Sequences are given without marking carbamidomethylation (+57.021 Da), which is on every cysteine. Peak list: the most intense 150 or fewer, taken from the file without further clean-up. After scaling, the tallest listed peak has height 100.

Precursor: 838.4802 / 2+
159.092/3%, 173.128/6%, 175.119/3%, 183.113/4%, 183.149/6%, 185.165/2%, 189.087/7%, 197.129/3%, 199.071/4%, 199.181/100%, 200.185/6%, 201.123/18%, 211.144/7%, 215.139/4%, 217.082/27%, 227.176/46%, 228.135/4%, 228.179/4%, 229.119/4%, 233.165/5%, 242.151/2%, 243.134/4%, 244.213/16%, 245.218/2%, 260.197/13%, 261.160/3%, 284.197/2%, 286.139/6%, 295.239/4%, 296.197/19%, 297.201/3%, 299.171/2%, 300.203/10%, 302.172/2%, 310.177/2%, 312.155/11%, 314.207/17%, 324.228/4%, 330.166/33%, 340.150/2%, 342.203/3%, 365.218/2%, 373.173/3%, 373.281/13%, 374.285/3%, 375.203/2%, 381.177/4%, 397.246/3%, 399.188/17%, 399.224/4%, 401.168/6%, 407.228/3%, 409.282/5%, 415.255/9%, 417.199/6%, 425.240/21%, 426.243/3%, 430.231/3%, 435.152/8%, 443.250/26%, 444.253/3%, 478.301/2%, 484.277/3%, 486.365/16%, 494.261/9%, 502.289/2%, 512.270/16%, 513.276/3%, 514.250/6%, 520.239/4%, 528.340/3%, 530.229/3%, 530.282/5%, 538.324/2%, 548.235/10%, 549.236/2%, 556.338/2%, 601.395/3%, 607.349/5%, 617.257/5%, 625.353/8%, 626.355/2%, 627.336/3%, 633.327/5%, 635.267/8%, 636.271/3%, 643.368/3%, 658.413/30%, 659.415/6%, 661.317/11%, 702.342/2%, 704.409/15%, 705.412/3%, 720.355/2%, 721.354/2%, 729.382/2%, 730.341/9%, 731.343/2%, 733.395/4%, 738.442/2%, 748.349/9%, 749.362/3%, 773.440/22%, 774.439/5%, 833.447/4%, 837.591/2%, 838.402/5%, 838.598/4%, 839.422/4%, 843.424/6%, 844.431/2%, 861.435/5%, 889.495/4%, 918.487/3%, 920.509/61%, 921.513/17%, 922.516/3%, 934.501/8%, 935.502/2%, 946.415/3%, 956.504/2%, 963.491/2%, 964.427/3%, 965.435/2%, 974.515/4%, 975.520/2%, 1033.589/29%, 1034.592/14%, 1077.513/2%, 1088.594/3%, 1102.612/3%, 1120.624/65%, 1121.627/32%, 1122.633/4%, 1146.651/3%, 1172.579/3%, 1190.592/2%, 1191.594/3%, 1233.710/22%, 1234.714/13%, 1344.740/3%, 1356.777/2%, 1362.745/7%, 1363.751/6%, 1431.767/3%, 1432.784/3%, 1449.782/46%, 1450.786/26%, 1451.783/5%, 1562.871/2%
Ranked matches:
- IISELSIFDGDILLK	99%
Modified residues: none; Precursor mass error: +0.9 ppm; Protein match: Putative transcription enhancer protein (EHI_140650, C4M3N7); Species: Entamoeba histolytica; Order taken from the database: L14-K15
Ions assigned: y2 at 260.20, y3 at 373.28, y4 at 486.37, y5 at 601.40, y6 at 658.41, y7 at 773.44, y8 at 920.51, y9 at 1033.59, y10 at 1120.62, y11 at 1233.71, y12 at 1362.75, y13 at 1449.78, y14 at 1562.87, b2 at 227.18, b3 at 314.21, b4 at 443.25, b5 at 556.34, b6 at 643.37, b11 at 1190.59, y10-H2O at 1102.61, y12-H2O at 1344.74, y13-H2O at 1431.77, b3-H2O at 296.20, b4-H2O at 425.24, b5-H2O at 538.32, b6-H2O at 625.35, b7-H2O at 738.44, b11-H2O at 1172.58, a2 at 199.18, a4 at 415.26, a5 at 528.34, int IS-CO at 173.13, int IS-H2O at 183.11, int SE-CO at 189.09, int SE-H2O at 199.07, int IS at 201.12, int EL-CO at 215.14, int SE at 217.08, int DI at 229.12, int IF-CO at 233.17, int EL at 243.13, int IF at 261.16, int GDI at 286.14, int ISE-H2O at 312.16, int ISE at 330.17, int DIL at 342.20, int GDIL at 399.22, int DGDI at 401.17, int SELS at 417.20, int FDGD at 435.15, a2 13C at 200.19, b2 13C at 228.18, b3-H2O 13C at 297.20, y3 13C at 374.29, b4-H2O 13C at 426.24, b4 13C at 444.25, b6-H2O 13C at 626.36, y6 13C at 659.42, y7 13C at 774.44, y8 13C at 921.51, y8 13C2 at 922.52, y9 13C at 1034.59, y10 13C at 1121.63, y10 13C2 at 1122.63, b11 13C at 1191.59, y11 13C at 1234.71, y12 13C at 1363.75, y13 13C at 1450.79, y13 13C2 at 1451.78

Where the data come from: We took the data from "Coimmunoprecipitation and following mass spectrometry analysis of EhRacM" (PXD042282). Organism of origin: Entamoeba histolytica HM-1:IMSS. Conditions of this sample: strain: HM-1:IMSS; material: trophozoites; genotype: empty vector (pEhEx-HA mock); treatment: DSP crosslinking; medium: BIS medium; extract: anti-HA co-immunoprecipitation eluate. Enzyme used for proteolysis: trypsin. Instrument used: Orbitrap Fusion Lumos.